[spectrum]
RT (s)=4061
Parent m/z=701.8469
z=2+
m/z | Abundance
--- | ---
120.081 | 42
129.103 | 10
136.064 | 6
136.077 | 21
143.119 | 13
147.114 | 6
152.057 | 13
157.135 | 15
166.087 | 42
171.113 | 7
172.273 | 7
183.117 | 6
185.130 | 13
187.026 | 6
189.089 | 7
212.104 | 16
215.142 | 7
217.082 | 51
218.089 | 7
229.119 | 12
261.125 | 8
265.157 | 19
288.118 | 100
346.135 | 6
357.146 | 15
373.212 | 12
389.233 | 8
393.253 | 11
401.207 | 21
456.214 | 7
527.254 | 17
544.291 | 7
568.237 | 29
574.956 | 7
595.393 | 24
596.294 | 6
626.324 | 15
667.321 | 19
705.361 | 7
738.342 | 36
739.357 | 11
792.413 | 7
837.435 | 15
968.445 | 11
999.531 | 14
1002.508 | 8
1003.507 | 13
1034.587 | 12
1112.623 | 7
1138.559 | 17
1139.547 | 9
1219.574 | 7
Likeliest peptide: SEAIPNPSGDVAVF [80%]
Measured neutral mass: 1401.679 Da
Labelled peaks: 288.118 is b3 | 217.082 is b2 | 166.087 is y1 | 120.081 is imm(F) | 401.207 is b4 | 265.157 is y2 | 1138.559 is b12 | 527.254 is int(PSGDVA) | 212.104 is int(PN) | 157.135 is int(AI-CO) | 357.146 is int(PSGD) | 143.119 is int(VA-CO) | 185.130 is int(AI) | 373.212 is a4 | 968.445 is b10 | 1002.508 is y10 | 1219.574 is b13-H2O | 456.214 is int(PSGDV) | 189.089 is a2 | 171.113 is int(VA)

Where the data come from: Species in the dataset: Lathyrus oleraceus and Aspergillus oryzae RIB40. Protease for the digest: trypsin. Source instrument: Orbitrap Exploris 480.